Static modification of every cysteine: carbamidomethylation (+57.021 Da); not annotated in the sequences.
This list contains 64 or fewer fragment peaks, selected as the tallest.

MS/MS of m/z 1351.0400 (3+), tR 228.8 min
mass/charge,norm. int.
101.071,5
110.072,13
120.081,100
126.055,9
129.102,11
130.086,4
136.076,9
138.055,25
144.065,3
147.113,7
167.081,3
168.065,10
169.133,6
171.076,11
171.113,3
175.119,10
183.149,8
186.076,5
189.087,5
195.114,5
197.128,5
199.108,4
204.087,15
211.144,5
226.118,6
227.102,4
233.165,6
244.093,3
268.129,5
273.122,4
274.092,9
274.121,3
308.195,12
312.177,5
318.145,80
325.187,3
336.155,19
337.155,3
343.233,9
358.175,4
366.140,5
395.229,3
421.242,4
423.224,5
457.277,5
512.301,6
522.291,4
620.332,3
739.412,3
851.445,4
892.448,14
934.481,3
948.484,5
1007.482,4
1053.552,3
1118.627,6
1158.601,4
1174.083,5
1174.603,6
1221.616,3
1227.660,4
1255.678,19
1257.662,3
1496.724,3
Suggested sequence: STFLPPLPTSVQNLAHPPEVVLTDFQTLDGSQYNPVK via the M+1 peak
How sure: 0.90
PTMs: none; Molecular formula: C185H285N45O57; Monoisotopic mass: 4049.0786 Da; Bond coverage: 11 of 36; Organism: Homo sapiens; Neutral mass: 4050.098 Da (M+1 peak); Order not shown by the fragments: S1-T2, L4-H16, P17-D24, F25-Q26, T27-L28, G30-Q32, P35-V36
Fragment annotation:
120.081 imm F
318.145 b3-H2O
336.155 b3
892.448 y8
110.072 imm H
308.195 int(LPP)
171.076 b2-H2O
129.102 y1-H2O
343.233 y3
136.076 imm Y
183.149 int(LP-CO)
147.113 y1
169.133 int(PV-CO)
195.114 int(PP)
197.128 int(PV)
1174.083 y21++
423.224 int(PPEV)
189.087 b2
101.071 imm Q
211.144 int(LP)
457.277 y4
1007.482 y9
227.102 int(PE)
199.108 int(PT)
522.291 int(PPEVV)
130.086 y1-NH3
620.332 y5
1496.724 y13
171.113 int(PT-CO)
1221.616 y11

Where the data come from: The sample material stems from Homo sapiens. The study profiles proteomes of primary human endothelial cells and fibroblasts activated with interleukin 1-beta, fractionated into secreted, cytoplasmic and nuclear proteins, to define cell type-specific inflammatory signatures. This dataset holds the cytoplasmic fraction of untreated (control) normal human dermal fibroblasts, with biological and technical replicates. Recorded for this sample: material: primary fibroblasts; treatment: untreated control; extract: cytoplasmic fraction; method: LC-MS/MS data-dependent, Q Exactive, label-free. Enzyme used for proteolysis: trypsin. The spectra were recorded with HCD fragmentation.